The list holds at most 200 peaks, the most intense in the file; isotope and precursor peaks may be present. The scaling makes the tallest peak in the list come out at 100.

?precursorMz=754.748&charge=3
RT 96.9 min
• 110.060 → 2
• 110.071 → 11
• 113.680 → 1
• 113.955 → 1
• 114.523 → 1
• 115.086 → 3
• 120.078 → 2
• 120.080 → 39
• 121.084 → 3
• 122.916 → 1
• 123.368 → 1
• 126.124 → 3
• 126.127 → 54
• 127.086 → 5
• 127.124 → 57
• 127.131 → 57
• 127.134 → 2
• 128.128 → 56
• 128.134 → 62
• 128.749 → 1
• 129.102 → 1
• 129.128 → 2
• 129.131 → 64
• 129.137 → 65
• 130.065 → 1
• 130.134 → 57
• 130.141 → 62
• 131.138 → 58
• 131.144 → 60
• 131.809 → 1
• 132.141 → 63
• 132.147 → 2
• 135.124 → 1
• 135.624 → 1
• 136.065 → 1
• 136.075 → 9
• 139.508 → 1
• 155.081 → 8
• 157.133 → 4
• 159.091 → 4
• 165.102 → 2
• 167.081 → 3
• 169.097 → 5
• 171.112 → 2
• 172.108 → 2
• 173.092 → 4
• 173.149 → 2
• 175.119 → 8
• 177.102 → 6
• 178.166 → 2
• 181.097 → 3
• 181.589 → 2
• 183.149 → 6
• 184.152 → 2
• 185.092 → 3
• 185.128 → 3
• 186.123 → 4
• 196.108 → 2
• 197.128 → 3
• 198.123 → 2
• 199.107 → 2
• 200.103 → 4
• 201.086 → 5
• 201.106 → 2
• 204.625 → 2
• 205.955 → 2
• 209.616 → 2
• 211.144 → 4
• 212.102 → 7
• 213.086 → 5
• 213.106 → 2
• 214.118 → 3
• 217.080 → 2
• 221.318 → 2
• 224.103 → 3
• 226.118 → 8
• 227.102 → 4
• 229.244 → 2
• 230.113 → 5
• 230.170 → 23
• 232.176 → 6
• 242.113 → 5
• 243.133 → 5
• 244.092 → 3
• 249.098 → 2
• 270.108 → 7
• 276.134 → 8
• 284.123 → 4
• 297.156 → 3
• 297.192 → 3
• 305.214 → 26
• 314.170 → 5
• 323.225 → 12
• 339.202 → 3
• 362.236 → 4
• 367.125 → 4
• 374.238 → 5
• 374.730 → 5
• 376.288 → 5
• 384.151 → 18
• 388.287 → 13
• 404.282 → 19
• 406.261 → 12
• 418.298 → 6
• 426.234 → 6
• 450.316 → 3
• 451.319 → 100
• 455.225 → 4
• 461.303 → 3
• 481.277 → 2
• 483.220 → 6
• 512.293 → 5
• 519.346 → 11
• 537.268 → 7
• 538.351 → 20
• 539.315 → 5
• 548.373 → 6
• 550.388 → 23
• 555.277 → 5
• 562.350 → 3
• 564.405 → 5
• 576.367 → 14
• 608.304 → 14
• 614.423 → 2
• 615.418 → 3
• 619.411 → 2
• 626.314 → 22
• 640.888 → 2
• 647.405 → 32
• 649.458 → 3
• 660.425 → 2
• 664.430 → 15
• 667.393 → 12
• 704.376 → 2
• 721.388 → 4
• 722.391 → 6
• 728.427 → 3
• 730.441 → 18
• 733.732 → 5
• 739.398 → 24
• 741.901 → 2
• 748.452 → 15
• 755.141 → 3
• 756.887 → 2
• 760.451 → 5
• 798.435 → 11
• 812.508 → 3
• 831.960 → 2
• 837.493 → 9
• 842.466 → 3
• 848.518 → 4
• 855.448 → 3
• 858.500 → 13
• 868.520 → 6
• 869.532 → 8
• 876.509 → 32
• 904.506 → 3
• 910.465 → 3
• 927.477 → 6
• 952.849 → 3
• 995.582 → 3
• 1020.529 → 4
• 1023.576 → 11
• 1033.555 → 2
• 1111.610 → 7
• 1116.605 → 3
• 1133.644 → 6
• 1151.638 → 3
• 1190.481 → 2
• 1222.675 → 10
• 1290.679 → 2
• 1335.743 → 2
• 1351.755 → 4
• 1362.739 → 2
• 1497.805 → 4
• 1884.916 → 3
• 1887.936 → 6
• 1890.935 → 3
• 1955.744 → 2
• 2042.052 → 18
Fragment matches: 120.08 is F immonium | 121.08 is F immonium M+1 | 126.12 is reporter ion | 126.13 is reporter ion | 127.12 is reporter ion | 127.13 is reporter ion | 127.13 is reporter ion | 128.13 is reporter ion | 128.13 is reporter ion | 129.13 is reporter ion | 129.13 is reporter ion | 129.14 is reporter ion | 130.13 is reporter ion | 130.14 is reporter ion | 131.14 is reporter ion | 131.14 is reporter ion | 132.14 is reporter ion | 132.15 is reporter ion | 155.08 is int(AT-H2O) | 157.13 is int(AL-CO) | 171.11 is int(LG) | 172.11 is int(QA-CO) | 173.09 is int(AT) | 185.13 is int(AL) | 200.10 is int(QA) | 212.10 is int(TQ-H2O) | 213.11 is int(TQ-H2O) M+1 | 217.08 is int(ES) | 230.11 is int(TQ) | 243.13 is int(LE) | 276.13 is int(QF) | 305.21 is whole tag | 314.17 is int(ALE) | 406.26 is b_1 | 451.32 is y_1 | 519.35 is b_2 | 538.35 is y_2 | 548.37 is a_3 | 576.37 is b_3 | 619.41 is a_4 | 647.41 is b_4 | 667.39 is y_3 | 730.44 is b_5-H2O | 748.45 is b_5 | 798.44 is y_4 | 848.52 is a_6 | 858.50 is b_6-H2O | 876.51 is b_6 | 927.48 is y_5 | 995.58 is a_7 | 1023.58 is b_7 | 1151.64 is b_8 | 1222.68 is b_9
Suggested sequence: (tmtpro)-TLGATQFQALEMESK(tmtpro) 99%
PTMs: a TMTpro tag on the N-terminus and a TMTpro tag on K15; Calculated mass: 2261.2223 Da; Explained intensity: 66%; Bonds covered: 14 of 14; From protein: Polyprenal reductase (Srd5a3, Q9WUP4); Protein positions: 114-128; Organism: Mus musculus

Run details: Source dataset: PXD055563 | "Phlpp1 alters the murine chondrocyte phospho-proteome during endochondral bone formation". The sample under study is from Mus musculus. The sample: material: chondrocytes; extract: total protein (unenriched); fraction: 06. Protease for the digest: trypsin. Note that the instrument was Orbitrap Fusion Lumos.